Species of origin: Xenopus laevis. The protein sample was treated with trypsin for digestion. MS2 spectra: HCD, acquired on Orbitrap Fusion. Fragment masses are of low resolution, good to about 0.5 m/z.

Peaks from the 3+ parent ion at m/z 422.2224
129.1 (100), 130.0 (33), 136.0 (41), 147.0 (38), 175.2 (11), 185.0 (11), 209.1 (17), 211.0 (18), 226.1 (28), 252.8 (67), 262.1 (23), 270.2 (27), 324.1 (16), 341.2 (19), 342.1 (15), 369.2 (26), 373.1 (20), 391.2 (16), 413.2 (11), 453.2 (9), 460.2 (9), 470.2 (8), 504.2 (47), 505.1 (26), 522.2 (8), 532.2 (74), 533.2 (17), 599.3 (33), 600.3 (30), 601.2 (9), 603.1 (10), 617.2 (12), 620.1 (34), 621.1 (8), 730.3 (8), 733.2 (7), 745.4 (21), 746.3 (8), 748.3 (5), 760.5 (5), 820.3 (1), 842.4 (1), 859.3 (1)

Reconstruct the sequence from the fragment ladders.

The uncharged mass of the precursor at m/z 422.2224 (3+) is 1263.645 Da.

The y ladder begins at 19.018 (water plus a proton) and is read from the C-terminus:
y1 147.0: +128.0 = K/Q
y2 262.1: +115.1 = D
y3 391.2: +129.1 = E
y4 505.1: +113.9 = N
y5 620.1: +115.0 = D
y6 733.2: +113.1 = L/I
How far from the last y ion to MH+? 531.5 = residues left unassigned

b-ion ladder, read starting at the N-terminus, from a single proton (1.007):
b2 270.2: +269.2 = a mass that would fit L/I + R
b3 369.2: +99.0 = V
b4 532.2: +163.0 = Y
b6 760.5: +228.3 = a mass that would fit D + L/I, or E + V, or M + P, or N + N

Putting the steps together: [gap 269.2]VYLDNED(K/Q). This is not a full sequence. L is written for L/I.

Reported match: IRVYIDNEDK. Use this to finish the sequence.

The gap of 269.2 is IR, calculated 269.185.
The peptide's calculated mass is 1263.646 Da.

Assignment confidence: 0.99
Explained peaks: y1-H2O 129.1; b4 532.2; immonium Y 136.0; y1 147.0; y5 620.1; b2 270.2; b3 369.2; y4 505.1; y2 262.1; y3-H2O 373.1; a3 341.2; b4 isotope 533.2; y3 391.2; b3++ 185.0; y5-NH3 603.1; y5 isotope 621.1; y6 733.2; b6 760.5